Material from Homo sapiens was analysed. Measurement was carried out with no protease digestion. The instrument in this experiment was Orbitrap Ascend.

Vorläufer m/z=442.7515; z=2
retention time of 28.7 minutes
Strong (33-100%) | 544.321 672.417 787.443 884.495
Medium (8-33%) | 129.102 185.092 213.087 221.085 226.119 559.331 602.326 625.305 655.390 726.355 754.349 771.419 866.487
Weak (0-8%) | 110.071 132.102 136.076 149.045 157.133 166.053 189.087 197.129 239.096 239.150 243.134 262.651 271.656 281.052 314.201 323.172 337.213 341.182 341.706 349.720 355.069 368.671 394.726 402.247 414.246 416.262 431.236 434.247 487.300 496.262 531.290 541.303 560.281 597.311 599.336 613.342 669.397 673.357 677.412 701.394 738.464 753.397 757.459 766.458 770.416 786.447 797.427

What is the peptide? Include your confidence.
PDKGAQRL
Match confidence: very high

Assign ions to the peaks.
- y1, 132.102
- a2, 185.092
- b2, 213.087
- b5-18(2+), 226.119
- b3-18, 323.172
- b3, 341.182
- y3, 416.262
- y4, 487.300
- y5, 544.321
- y6-17, 655.390
- y6, 672.417
- b7, 753.397
- y7-17, 770.416
- y7, 787.443
- p, 884.495
Probable second peptide in the scan: REKQLAAENRL/3 at m/z 443.25, with y3 402.247, b3 414.246, y4 531.290, y5 602.326, y7 786.447